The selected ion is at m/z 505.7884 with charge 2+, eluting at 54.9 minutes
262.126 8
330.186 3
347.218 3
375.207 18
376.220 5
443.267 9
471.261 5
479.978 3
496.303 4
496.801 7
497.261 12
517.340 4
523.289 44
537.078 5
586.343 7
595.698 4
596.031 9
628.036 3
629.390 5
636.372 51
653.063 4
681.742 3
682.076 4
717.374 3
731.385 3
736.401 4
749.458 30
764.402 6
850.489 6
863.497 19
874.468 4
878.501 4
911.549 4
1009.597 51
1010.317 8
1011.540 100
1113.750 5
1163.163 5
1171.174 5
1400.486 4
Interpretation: FNIIFTQK
Posterior probability: 0.99
PTMs: none
Calculated monoisotopic mass: 1009.5597 Da
Matched intensity: 37%
Cleavages seen: 6 of 7
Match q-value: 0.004
Source protein: Kinesin-like protein KIF1A (KIF1A, Q12756)
Position in protein: 221-228
Species: Homo sapiens
Order not fixed by the main ion series: Q7-K8
Peak identities:
262.126 8 none
330.186 3 none
347.218 3 none
375.207 18 b3
376.220 5 y3
443.267 9 none
471.261 5 b4-NH3
479.978 3 none
496.303 4 none
496.801 7 none
497.261 12 none
517.340 4 none
523.289 44 y4
537.078 5 none
586.343 7 none
595.698 4 none
596.031 9 none
628.036 3 none
629.390 5 none
636.372 51 y5
653.063 4 none
681.742 3 none
682.076 4 none
717.374 3 none
731.385 3 none
736.401 4 b6
749.458 30 y6
764.402 6 none
850.489 6 none
863.497 19 y7
874.468 4 none
878.501 4 none
911.549 4 none
1009.597 51 none
1010.317 8 none
1011.540 100 none
1113.750 5 none
1163.163 5 none
1171.174 5 none
1400.486 4 none

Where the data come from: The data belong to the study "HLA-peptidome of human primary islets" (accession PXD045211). Biological source: Homo sapiens. The sample: material: pancreatic islets; clinical group: non-diabetic donor; treatment: none (untreated); extract: HLA class I-bound peptides (W6/32 immunoprecipitation). Note that the peptides were measured with no protease digestion. Instrument = timsTOF SCP.